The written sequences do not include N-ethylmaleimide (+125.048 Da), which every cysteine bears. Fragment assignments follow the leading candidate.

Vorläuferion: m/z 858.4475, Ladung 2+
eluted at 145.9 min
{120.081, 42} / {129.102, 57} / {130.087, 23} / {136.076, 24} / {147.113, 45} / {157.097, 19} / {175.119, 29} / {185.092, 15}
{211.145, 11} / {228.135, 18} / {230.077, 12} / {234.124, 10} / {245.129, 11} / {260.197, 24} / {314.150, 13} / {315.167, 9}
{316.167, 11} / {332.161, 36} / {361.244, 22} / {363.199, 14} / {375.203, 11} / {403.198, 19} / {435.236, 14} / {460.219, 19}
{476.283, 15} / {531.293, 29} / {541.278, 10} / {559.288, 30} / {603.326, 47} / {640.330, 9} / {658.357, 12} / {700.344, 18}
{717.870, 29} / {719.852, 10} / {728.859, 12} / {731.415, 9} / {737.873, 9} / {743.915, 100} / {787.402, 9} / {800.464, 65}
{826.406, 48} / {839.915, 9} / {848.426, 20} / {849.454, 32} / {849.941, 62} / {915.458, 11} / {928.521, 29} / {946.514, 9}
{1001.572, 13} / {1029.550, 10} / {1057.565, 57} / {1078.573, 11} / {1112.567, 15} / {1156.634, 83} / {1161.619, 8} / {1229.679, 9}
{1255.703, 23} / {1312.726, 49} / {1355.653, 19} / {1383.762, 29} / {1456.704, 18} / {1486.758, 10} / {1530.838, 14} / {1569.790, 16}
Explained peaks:
y1-H2O: 129.102
y1-NH3: 130.087
y1: 147.113
b2: 230.077
y2: 260.197
y3: 361.244
b13-H2O²⁺: 719.852
b13²⁺: 728.859
y13²⁺: 743.915
prec-NH3²⁺: 849.941
y8: 1001.572
b10: 1112.567
y10: 1229.679
b12: 1355.653
b13: 1456.704
b14: 1569.790
Top hit: NDGSLLDRLQNETLK
Confidence in the match: very strong
Competing matches: n/a
Modifications: none | Molecular formula: C71H122N22O27 | Calculated mass: 1714.8850 Da | Mass error: -2.6 ppm | Matched intensity: 30% | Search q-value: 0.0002 | Species: Drosophila melanogaster | Neutral mass: 1714.880 Da | Order not shown by the fragments: N1-D2, G3-L5, L6-D7, R8-Q10, N11-E12
Probably co-isolated: SPFAGVVEQPQVLSTR, charge 2, m/z 857.96; its peaks: y1 175.119, b2 185.092, b3 332.161, y3 363.199, b4 403.198, b5 460.219, y4 476.283, b6 559.288, b7 658.357, b8 787.402, y7 800.464, b9 915.458, y8 928.521, y9 1057.565, y10 1156.634, y11 1255.703, y12 1312.726, y13 1383.762, y14 1530.838

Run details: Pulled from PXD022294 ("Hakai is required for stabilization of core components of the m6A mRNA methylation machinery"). The sample was taken from Drosophila melanogaster. Sample details: strain: S2R+; material: cells; genotype: control knockdown (lacZ dsRNA). The digest was prepared with trypsin. Spectra were acquired by HCD fragmentation; the instrument was Q Exactive Plus.